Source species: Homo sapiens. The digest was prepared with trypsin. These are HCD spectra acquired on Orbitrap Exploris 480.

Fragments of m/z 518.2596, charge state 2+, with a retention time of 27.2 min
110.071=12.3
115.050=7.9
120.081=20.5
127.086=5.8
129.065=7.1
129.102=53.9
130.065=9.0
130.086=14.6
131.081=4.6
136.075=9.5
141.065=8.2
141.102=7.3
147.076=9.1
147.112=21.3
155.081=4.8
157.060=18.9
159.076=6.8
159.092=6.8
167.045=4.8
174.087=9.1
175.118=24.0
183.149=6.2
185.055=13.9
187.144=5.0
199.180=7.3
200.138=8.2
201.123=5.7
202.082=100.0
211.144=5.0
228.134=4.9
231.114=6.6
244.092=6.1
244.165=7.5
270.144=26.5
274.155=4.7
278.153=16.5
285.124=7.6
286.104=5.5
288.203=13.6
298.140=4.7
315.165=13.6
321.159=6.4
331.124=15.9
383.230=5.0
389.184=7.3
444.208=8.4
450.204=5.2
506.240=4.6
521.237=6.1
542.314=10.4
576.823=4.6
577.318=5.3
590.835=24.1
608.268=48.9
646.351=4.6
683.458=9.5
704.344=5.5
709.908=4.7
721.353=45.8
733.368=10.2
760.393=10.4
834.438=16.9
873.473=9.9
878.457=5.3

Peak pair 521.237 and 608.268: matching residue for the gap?
Difference 87.031, in line with serine (S) (residue mass 87.032).

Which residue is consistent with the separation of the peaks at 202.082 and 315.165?
That is a gap of 113.083, so it matches leucine or isoleucine (L/I) (residue mass 113.084).

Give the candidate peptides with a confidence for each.
1. SNILSNEMK (confidence 0.99)

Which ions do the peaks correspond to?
{"y1-H2O": 129.102, "y1-NH3": 130.086, "y1": 147.112, "a2": 174.087, "b2-NH3": 185.055, "b2": 202.082, "y2": 278.153, "b3-NH3": 298.140, "b3": 315.165, "internal SNE": 331.124, "y3-H2O": 389.184, "internal LSNE": 444.208, "y4": 521.237, "y5": 608.268, "y6": 721.353, "y7": 834.438}

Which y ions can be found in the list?
y1, y2, y4, y5, y6 and y7.

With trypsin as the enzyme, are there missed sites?
None.

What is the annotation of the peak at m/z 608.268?
m/z 608.268 is identified as y5, representing the last 5 residues (SNEMK), charge 1+.

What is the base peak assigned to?
Ion: b2. m/z: 202.082. Corresponds to the first 2 residues (SN), charge 1+.